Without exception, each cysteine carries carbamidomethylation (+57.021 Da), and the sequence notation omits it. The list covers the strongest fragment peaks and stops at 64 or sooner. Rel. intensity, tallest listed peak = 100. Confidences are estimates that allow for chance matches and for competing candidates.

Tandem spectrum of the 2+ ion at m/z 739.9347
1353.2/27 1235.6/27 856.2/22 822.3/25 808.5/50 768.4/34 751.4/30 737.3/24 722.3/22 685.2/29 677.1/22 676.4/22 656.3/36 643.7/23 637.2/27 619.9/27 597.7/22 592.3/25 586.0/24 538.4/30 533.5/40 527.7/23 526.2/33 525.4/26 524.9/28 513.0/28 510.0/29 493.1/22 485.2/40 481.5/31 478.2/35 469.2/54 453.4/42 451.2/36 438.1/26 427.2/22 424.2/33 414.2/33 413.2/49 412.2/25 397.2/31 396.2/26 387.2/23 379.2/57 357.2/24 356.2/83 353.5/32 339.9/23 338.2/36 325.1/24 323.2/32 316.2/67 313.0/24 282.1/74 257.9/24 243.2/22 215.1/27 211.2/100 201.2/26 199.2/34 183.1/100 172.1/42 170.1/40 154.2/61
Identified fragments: 215.1 is a2, 243.2 is b2, 316.2 is y3, 338.2 is b3-H2O, 356.2 is b3, 357.2 is b3+i, 387.2 is y4, 451.2 is b4-H2O, 469.2 is b4, 637.2 is b5-H2O, 768.4 is b6
Sequence: EILLWLNPLAPIS [99%]
Modifications: none; Elemental formula: C72H115N15O18; Error: +0.3 ppm; Explained intensity: 19%; Bond coverage: 6 of 12; Organism: Trichodesmium erythraeum; Neutral mass: 1477.855 Da; Residues whose order the peaks leave open: E1-I2, W5-L6, N7-L9, P11-S13

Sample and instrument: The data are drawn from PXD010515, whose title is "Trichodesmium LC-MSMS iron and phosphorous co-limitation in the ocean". The sample under study is from Trichodesmium erythraeum IMS101. Sample conditions: strain: IMS101. The proteins had been digested by trypsin. Which instrument? Orbitrap Fusion. Fragment m/z values are accurate only to about 0.5.